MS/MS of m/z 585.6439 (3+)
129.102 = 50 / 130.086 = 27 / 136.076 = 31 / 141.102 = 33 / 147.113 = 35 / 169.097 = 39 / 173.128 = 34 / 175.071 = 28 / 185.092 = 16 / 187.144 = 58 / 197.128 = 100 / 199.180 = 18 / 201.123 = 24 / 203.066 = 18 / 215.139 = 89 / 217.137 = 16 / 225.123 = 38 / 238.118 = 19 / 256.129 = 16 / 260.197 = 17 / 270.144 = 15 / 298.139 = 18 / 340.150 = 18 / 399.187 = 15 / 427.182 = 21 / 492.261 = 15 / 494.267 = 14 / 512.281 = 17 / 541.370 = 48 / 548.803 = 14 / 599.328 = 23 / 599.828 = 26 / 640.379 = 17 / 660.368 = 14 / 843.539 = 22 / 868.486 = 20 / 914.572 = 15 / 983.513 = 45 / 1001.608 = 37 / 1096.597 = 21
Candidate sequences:
1. ELDSLTLDDIKEHVK (confidence 99%)
Elemental formula: C76H127N19O28
Theoretical neutral mass: 1753.9098 Da
Mass error: +0.0 ppm
Intensity explained: 43%
Bond coverage: 7 of 14
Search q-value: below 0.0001
Measured neutral mass: 1753.910 Da
Order taken from the database: E1-L5, D9-I10, E12-V14
Ions assigned:
  147.113 y1
  512.281 y4
  640.379 y5
  868.486 y7
  983.513 y8
  492.261 y8²⁺
  1096.597 y9
  548.803 y9²⁺
  599.328 y10²⁺
  129.102 y1-H2O
  130.086 y1-NH3
  494.267 y4-H2O
  225.123 b2-H2O
  340.150 b3-H2O
  427.182 b4-H2O
  215.139 a2
  599.828 y10²⁺ iso1

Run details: The sample under study is from Dicentrarchus labrax. The sample: material: liver; time: 85 days of feeding. Digestion protease: trypsin. Acquisition was done on Q Exactive.